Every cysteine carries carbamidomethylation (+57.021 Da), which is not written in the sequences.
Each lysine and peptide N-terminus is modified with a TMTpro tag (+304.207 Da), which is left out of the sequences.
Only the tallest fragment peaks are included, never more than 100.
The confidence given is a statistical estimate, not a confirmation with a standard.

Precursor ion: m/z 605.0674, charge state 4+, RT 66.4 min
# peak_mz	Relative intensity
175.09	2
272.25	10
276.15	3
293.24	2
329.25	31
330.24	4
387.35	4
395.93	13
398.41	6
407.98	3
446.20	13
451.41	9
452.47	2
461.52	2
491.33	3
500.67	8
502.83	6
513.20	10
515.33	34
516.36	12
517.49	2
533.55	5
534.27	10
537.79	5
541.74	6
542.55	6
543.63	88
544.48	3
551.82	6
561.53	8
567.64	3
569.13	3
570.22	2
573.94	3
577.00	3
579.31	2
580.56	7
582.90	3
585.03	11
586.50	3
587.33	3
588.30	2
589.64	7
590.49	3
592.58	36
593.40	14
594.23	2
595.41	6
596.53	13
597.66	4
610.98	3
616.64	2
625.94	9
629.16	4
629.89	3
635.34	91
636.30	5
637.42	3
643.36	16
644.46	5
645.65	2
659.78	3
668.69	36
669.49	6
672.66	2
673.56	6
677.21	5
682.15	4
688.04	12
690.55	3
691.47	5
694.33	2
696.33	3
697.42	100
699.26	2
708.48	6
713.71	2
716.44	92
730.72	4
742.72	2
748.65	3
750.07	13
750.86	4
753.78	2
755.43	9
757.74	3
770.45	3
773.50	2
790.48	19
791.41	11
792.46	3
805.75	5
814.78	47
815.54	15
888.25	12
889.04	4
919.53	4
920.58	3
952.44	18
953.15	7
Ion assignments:
- 175.09: y1+
- 272.25: y2+
- 329.25: y3+
- 395.93: y6++ or b4-H2O++
- 515.33: y4+
- 516.36: y4+ isotope
- 543.63: b11+++
- 592.58: b12+++
- 635.34: b13+++
- 643.36: y5+
- 644.46: y5+ isotope
- 668.69: b9++
- 697.42: y11++
- 716.44: b15+++
- 750.07: b10++
- 790.48: y6+
- 791.41: y6+ isotope
- 814.78: b11++
- 888.25: b12++
- 919.53: y7+
- 952.44: b13++
Best match: RIPHTDPVDYEFQWGPR
Confidence in the match: high
Other contenders: nothing close
Modified residues: only the fixed ones
Molecular formula: C105[13C]7H162N28[15N]2O30
Monoisotopic mass: 2416.2249 Da
Precursor error: +6.5 ppm
Intensity explained: 64%
Backbone bonds with an ion: 9 of 16
Taxon: Homo sapiens
Measured neutral mass: 2416.240 Da
Order not shown by the fragments: R1-D6, P7-D9

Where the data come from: The biological source of the sample is Homo sapiens. Sample conditions: strain: Ramos; material: cells. Cleaved with trypsin. Fragmented by CID. Fragment m/z values are accurate only to about 0.5.